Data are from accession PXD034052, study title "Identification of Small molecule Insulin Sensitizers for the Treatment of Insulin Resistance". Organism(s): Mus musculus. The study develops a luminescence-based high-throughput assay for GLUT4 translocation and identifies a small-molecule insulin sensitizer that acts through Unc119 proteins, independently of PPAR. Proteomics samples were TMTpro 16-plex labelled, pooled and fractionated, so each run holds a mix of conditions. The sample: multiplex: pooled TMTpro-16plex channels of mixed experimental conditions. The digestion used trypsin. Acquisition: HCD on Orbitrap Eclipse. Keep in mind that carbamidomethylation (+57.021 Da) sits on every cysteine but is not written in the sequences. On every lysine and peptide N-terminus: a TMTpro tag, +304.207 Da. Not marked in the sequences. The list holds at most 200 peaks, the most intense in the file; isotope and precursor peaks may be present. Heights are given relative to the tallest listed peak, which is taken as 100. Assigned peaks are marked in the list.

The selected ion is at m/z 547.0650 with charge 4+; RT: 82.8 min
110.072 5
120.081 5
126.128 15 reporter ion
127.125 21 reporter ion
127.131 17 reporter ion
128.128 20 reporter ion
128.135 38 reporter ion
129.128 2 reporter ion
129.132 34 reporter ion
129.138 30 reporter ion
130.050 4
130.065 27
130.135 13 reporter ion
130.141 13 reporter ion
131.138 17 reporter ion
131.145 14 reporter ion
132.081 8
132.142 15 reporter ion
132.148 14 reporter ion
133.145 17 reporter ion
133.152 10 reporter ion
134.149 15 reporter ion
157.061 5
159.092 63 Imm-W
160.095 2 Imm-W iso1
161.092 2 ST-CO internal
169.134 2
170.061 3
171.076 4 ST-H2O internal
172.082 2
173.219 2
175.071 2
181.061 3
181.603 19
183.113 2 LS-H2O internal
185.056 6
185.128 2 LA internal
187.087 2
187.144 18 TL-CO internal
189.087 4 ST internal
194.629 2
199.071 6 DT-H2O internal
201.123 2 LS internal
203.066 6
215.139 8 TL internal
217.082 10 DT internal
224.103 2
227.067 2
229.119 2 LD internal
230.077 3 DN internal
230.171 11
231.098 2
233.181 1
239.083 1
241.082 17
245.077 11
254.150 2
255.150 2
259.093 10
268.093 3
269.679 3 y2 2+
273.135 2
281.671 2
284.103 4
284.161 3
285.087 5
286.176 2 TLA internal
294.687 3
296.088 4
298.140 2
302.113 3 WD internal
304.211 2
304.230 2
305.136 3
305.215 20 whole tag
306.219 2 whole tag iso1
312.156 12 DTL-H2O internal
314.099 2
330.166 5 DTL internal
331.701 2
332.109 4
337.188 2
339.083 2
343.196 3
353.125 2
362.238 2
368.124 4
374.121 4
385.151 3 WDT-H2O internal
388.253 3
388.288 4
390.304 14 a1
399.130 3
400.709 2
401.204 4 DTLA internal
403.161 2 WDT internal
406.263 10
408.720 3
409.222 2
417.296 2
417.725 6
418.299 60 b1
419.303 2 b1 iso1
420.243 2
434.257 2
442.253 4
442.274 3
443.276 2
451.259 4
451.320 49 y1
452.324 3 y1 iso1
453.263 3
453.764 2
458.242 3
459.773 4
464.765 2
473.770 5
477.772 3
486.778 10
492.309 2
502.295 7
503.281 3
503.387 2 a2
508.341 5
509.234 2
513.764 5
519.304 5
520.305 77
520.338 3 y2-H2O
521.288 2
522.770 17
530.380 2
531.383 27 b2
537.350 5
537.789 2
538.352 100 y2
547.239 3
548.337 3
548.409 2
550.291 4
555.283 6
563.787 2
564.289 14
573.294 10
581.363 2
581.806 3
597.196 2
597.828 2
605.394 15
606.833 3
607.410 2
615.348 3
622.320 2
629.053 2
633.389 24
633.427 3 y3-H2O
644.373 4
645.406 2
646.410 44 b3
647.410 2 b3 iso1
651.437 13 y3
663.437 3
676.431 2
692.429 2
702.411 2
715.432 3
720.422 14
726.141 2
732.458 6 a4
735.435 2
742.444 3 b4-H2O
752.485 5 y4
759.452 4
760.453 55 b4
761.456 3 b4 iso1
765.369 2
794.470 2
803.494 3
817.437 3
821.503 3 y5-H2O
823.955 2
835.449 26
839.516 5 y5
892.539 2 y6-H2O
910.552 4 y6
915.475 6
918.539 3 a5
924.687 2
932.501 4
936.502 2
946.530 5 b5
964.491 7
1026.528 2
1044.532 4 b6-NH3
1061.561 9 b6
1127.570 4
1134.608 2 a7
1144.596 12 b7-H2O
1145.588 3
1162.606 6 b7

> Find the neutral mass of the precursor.
2184.231 Da; that is (m/z − 1.00728) times 4.

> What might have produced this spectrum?
LLDNWDTLASTLSK, probability 0.99

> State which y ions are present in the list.
y1, y2, y3, y4, y5 and y6.

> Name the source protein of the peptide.
Apolipoprotein A-I (APOA1, P15497, Bos taurus), residues 69 to 82.

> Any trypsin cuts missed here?
None.

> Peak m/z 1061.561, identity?
The peak at m/z 1061.561 belongs to b6, i.e. the first 6 residues (LLDNWD), charge 1+.